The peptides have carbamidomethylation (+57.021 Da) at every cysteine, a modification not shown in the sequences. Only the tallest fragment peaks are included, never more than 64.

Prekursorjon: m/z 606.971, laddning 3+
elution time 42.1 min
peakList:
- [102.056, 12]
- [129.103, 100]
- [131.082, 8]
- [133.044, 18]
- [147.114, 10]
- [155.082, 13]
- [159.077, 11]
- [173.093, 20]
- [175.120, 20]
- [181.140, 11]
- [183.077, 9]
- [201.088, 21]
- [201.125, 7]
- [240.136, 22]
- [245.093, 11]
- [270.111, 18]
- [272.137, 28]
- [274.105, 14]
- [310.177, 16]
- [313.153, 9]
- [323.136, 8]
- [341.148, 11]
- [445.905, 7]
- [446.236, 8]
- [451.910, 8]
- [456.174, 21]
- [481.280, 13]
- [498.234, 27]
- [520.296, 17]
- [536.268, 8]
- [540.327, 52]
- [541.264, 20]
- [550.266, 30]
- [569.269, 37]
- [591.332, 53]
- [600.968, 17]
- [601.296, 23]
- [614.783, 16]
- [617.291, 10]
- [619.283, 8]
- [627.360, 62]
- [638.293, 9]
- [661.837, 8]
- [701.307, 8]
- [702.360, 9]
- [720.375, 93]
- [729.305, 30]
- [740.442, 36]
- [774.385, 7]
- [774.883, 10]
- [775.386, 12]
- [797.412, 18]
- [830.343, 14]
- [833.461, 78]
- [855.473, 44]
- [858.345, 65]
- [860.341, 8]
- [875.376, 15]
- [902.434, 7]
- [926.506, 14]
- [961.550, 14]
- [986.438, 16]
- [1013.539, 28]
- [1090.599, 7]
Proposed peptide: RDPEACEKLEATMLR
Confidence: 0.99
Mods: only the fixed ones
Cleavages seen: 10 of 14
Neutral mass: 1817.891 Da
Order not fixed by the main ion series: R1-D2, P3-E4, T12-L14
Interpreted peaks: E immonium (102.056); C(cam) immonium (133.044); AT-H2O internal (155.082); AT internal (173.093); y1 (175.120); EA-H2O internal (183.077); EA internal (201.088); b2 (272.137); y8++ (481.280); b4 (498.234); y4 (520.296); b9-H2O++ (541.264); b9++ (550.266); b5 (569.269); y5 (591.332); precursor-H2O+++ (600.968); precursor-NH3+++ (601.296); b10++ (614.783); a6 (701.307); y6-H2O (702.360); y6 (720.375); b6 (729.305); y13++ (774.385); y13++ iso1 (774.883); y13++ iso2 (775.386); y7 (833.461); b7 (858.345); y8 (961.550); b8 (986.438); y9 (1090.599)

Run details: The sample originates from Homo sapiens. Conditions of this sample: extract: whole proteome; method: triplex SILAC (light/medium/heavy), basic reversed-phase fractionation, Q Exactive; silac mix: light DMSO, medium lenalidomide 1 uM, heavy lenalidomide 10 uM; fraction: 17. The proteins were cleaved with trypsin. Spectra were acquired by HCD fragmentation.